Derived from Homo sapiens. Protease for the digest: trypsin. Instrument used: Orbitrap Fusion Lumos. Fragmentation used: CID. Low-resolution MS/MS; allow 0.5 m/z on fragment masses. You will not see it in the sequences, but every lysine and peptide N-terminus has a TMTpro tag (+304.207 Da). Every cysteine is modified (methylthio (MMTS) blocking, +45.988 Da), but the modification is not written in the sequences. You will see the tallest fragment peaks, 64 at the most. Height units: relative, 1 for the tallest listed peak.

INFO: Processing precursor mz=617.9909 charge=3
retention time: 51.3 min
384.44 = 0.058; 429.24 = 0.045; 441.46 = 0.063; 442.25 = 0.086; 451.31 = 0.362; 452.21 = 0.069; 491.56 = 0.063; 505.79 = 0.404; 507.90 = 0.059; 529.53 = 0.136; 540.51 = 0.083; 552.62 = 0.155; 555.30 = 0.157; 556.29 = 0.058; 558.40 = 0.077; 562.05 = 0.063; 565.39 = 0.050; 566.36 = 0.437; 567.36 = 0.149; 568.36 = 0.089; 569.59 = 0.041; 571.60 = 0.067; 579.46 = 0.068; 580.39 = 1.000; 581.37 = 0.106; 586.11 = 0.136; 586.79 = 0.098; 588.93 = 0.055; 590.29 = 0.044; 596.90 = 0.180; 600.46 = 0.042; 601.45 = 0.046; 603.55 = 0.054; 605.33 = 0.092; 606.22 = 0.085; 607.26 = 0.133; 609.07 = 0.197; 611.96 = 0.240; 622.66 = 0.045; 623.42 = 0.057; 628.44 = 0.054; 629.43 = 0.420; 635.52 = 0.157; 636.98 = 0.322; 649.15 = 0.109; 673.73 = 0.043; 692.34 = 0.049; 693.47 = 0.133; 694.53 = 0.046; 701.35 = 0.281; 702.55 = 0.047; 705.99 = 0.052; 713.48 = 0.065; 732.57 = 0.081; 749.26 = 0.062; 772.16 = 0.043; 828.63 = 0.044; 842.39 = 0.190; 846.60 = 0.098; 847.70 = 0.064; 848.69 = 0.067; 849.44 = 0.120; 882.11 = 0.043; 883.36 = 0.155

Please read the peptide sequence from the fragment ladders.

The neutral mass is 1850.951 Da for the 3+ precursor at m/z 617.9909.

y series, read from the C-terminus, beginning at water plus a proton (19.018):
y1 451.31: +432.29 = K(+304.21)
y2 580.39: +129.08 = E
y3 693.47: +113.08 = L/I
y4 842.39: +148.92 = C(+45.99)
From the last y ion to the whole peptide (MH+): 1009.57 = an unread stretch

In the b series, reading runs from the N-terminus and begins at a proton (1.007):
b1 442.25: +441.24 = H with the terminal +304.21
b2 555.30: +113.05 = L/I

Joining the ladders at b 555.30 and y 842.39: 455.28 = an unread stretch

These steps get as far as HL{455.28}CLEK, leaving the gaps open. L stands for leucine or isoleucine, which have the same mass.

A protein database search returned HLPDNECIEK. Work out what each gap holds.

- PDNE: calculated 455.165, observed 455.28
Total: 1850.952 Da calculated, 1850.951 Da from the precursor.

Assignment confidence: 99%
Fragment assignments: b_1 (442.25); y_1 (451.31); y_1 13C (452.21); b_6 2+ (505.79); b_2 (555.30); b_2 13C (556.29); y_2 (580.39); y_2 13C (581.37); prec-H2O 3+ (611.96); b_8 2+ (636.98); y_3 (693.47); y_3 13C (694.53); b_9 2+ (701.35); y_9 2+ (705.99); y_4 (842.39)